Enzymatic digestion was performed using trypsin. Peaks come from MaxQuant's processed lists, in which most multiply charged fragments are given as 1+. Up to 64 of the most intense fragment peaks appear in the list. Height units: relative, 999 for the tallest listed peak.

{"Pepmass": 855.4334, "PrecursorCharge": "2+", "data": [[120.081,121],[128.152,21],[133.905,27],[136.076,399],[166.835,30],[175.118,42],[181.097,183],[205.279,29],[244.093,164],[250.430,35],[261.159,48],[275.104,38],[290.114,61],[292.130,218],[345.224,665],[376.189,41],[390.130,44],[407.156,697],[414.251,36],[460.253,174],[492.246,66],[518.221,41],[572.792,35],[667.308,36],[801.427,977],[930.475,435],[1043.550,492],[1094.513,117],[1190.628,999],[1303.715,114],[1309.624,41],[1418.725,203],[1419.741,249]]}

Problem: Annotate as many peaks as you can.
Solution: y1 +R at 175.12 | y3 +GL at 345.22 | y4 +N[Deamidated] at 460.25 | y7 +PML at 801.43 | y8 +E at 930.48 | y9 +L at 1043.55 | y10 +F at 1190.63 | y11 +I at 1303.72 | y12 +D at 1418.73 | b2 +YQ at 292.13 | b3 +D at 407.16 | b5 +IF at 667.31 | b2-NH3 at 275.10 | b3-NH3 at 390.13 | internal QD at 244.09 | internal IF at 261.16 | internal DIF at 376.19 | F immonium at 120.08 | Y immonium at 136.08

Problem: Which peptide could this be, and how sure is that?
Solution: YQDIFLEPMLN[Deamidated]GLR
Confidence: 99%
Next best: none

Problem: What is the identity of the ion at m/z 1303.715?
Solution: m/z 1303.715 is y11: the last 11 residues (IFLEPMLNGLR), charge 1+.

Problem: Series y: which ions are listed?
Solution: y1, y3, y4, y7, y8, y9, y10, y11 and y12.